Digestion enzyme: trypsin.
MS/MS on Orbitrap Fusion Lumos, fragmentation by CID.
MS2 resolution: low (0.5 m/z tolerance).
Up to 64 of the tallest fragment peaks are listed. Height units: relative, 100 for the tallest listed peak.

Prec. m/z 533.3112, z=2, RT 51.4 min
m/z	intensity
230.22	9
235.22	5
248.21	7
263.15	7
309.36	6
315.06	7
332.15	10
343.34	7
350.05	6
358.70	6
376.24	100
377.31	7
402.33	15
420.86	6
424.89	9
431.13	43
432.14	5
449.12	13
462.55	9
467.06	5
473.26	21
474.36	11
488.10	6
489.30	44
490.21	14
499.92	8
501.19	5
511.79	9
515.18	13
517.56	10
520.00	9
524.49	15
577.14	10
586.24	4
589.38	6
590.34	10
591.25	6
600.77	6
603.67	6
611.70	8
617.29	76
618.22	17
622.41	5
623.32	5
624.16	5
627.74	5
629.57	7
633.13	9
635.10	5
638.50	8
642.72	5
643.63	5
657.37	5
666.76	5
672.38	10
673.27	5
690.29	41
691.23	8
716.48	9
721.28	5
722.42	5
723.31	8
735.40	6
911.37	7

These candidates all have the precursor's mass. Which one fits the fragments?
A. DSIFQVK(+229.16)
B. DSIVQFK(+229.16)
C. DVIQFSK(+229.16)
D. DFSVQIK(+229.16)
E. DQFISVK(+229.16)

Option D. Matched b and y ions stand at 5 for A, 3 for B, 3 for C, 11 for D and 3 for E.

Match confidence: 95%
Peak identities: b2 (263.15); b3-H2O (332.15); b3 (350.05); y4++ (358.70); y1 (376.24); y1 13C (377.31); y5++ (402.33); b4-H2O (431.13); b4-H2O 13C (432.14); b4 (449.12); y2 (489.30); y2 13C (490.21); p-H2O++ (524.49); b5 (577.14); y3 (617.29); y3 13C (618.22); b6-H2O (672.38); b6 (690.29); b6 13C (691.23); y4 (716.48)